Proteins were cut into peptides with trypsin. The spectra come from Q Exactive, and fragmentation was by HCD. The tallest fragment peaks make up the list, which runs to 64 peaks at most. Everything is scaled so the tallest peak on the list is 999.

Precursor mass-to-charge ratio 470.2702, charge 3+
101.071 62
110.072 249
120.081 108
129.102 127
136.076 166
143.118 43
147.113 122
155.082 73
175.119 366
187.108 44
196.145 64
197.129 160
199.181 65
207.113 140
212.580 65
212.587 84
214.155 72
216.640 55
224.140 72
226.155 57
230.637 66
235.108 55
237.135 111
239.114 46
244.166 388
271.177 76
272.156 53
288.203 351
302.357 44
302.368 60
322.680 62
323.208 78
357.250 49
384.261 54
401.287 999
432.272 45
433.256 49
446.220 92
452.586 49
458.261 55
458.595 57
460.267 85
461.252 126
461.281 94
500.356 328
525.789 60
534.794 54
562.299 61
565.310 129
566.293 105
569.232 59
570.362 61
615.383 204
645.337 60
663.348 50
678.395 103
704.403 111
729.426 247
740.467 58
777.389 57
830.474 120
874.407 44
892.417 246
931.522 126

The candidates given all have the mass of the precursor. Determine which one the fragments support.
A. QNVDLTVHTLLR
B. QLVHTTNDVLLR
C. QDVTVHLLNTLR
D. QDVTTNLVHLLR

QLVHTTNDVLLR, listed as B.

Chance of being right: 0.99
Fragment assignments: {"175.12": "y(1)", "288.20": "y(2)", "401.29": "y(3)", "500.36": "y(4)", "615.38": "y(5)", "729.43": "y(6)", "830.47": "y(7)", "931.52": "y(8)", "534.79": "y(9)^2", "271.18": "y(2)-NH3", "384.26": "y(3)-NH3", "525.79": "y(9)-H2O^2", "224.14": "b(2)-H2O", "323.21": "b(3)-H2O", "460.27": "b(4)-H2O", "461.25": "b(4)-NH3", "230.64": "b(4)-H2O^2", "562.30": "b(5)-NH3", "663.35": "b(6)-NH3", "777.39": "b(7)-NH3", "892.42": "b(8)-NH3", "446.22": "b(8)-H2O^2", "101.07": "a(1)", "214.16": "a(2)", "237.14": "int. VH", "239.11": "int. HT", "110.07": "imm(H)"}